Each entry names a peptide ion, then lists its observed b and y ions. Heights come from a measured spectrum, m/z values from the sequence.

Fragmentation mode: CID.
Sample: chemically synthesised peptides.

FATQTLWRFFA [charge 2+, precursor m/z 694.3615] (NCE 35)
219.113 31 b2
237.123 138 y2
320.160 61 b3
384.192 154 y3
420.232 15 y6 2+
448.219 61 b4
470.756 31 y7 2+
502.769 138 b8 2+
534.785 31 y8 2+
540.293 707 y4
549.267 92 b5
576.303 999 b9 2+
585.309 492 y9 2+
620.827 77 y10 2+
649.838 891 b10 2+
662.351 446 b6
726.372 860 y5
839.456 307 y6
848.430 200 b7
940.504 292 y7
1004.531 569 b8
1068.562 92 y8
1151.600 630 b9
1169.610 77 y9

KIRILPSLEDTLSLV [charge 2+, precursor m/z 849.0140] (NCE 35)
398.287 20 b3
511.371 30 b4
525.837 20 b9 2+
532.334 20 y5
583.351 30 b10 2+
624.456 280 b5
633.874 90 b11 2+
690.417 300 b12 2+
721.508 20 b6
733.932 490 b13 2+
776.404 190 y7
784.967 20 y14 2+
790.475 999 b14 2+
808.540 30 b7
889.488 10 y8
921.624 80 b8
1050.667 100 b9
1073.573 120 y10
1165.694 150 b10
1266.742 30 b11
1379.826 60 b12
1455.842 10 y13
1466.858 10 b13

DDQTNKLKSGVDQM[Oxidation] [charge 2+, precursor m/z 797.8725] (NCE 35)
294.112 216 y2
359.120 81 b3
409.139 189 y3
460.167 135 b4
508.207 27 y4
565.229 108 y5
568.292 81 y10 2+
574.210 81 b5
593.807 54 b11 2+
618.816 81 y11 2+
651.320 378 b12 2+
652.261 513 y6
682.846 621 y12 2+
702.305 108 b6
715.350 297 b13 2+
740.359 945 y13 2+
780.356 837 y7
815.389 540 b7
893.440 513 y8
943.484 567 b8
1021.535 189 y9
1030.516 108 b9
1087.538 54 b10
1135.578 162 y10
1186.606 459 b11
1236.625 81 y11
1301.633 999 b12
1429.692 27 b13

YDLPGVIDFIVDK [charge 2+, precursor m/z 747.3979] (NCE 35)
262.140 20 y2
279.098 100 b2
361.208 30 y3
392.182 140 b3
474.292 20 y4
489.234 20 b4
551.811 599 y10 2+
608.353 519 y11 2+
621.361 60 y5
645.324 80 b6
736.388 110 y6
758.408 20 b7
849.472 360 y7
873.435 20 b8
948.540 40 y8
1005.562 130 y9
1020.504 20 b9
1102.614 999 y10
1133.588 30 b10
1215.698 60 y11
1232.656 30 b11
1347.683 10 b12

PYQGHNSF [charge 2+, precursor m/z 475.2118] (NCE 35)
166.086 140 y1
253.118 120 y2
261.123 440 b2
281.124 10 y5 2+
292.135 60 b5 2+
345.154 20 y6 2+
349.156 320 b6 2+
367.161 90 y3
389.182 240 b3
392.672 999 b7 2+
426.685 40 y7 2+
446.203 50 b4
504.220 90 y4
561.242 270 y5
583.262 290 b5
689.300 470 y6
697.305 200 b6
784.337 110 b7
852.363 180 y7

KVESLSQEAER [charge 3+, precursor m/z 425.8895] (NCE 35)
175.119 98 y1
228.171 39 b2
252.624 59 y4 2+
279.168 39 b5 2+
304.162 118 y2
316.654 313 y5 2+
322.684 313 b6 2+
357.213 176 b3
360.170 235 y6 2+
375.199 588 y3
386.714 490 b7 2+
416.712 568 y7 2+
444.245 157 b4
451.235 450 b8 2+
460.228 137 y8 2+
486.753 118 b9 2+
504.241 999 y4
524.749 59 y9 2+
551.275 137 b10 2+
557.329 431 b5
574.283 509 y10 2+
632.300 176 y5
644.361 215 b6
719.332 39 y6
772.420 59 b7

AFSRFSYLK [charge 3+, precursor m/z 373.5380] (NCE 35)
147.113 20 y1
219.113 110 b2
260.197 20 y2
407.235 10 y6 2+
423.260 20 y3
450.751 999 y7 2+
486.751 60 b8 2+
510.292 20 y4
524.285 300 y8 2+